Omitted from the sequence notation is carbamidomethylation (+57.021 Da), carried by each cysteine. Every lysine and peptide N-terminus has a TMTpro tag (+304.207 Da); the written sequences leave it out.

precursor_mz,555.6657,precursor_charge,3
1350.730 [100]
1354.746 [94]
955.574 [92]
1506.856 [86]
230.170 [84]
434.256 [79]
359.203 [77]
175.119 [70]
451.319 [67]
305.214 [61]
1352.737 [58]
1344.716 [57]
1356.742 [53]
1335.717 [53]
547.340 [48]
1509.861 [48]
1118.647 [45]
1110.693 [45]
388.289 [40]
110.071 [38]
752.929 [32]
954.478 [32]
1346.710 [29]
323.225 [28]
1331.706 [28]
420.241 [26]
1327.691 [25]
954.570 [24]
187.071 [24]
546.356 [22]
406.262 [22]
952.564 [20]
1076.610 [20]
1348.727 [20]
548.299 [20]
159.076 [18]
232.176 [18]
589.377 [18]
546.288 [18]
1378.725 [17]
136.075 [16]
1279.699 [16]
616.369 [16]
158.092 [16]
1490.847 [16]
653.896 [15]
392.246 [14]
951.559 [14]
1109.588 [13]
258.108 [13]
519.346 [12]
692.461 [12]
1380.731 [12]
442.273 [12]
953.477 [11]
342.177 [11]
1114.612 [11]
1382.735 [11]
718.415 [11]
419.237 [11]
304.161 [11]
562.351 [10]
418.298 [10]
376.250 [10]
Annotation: 434.256 is b1, 359.203 is y3, 175.119 is y1, 305.214 is tag ion, 547.340 is b2, 1118.647 is y7, 406.262 is a1, 589.377 is b5^2, 616.369 is y8^2, 158.092 is y1-17, 653.896 is b6^2, 519.346 is a2, 342.177 is y3-17
Potential peptides: {"ELPTKEPSR": "99%"}
Mods: only the fixed ones; Calculated mass: 1663.9754 Da; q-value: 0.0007; Taxon: Mus musculus; Observed mass: 1663.975 Da

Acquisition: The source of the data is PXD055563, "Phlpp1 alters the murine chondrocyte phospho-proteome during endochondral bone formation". Source organism: Mus musculus. Recorded for this sample: material: chondrocytes; extract: total protein (unenriched); fraction: 05. Digest: trypsin. Instrument of acquisition: Orbitrap Fusion Lumos.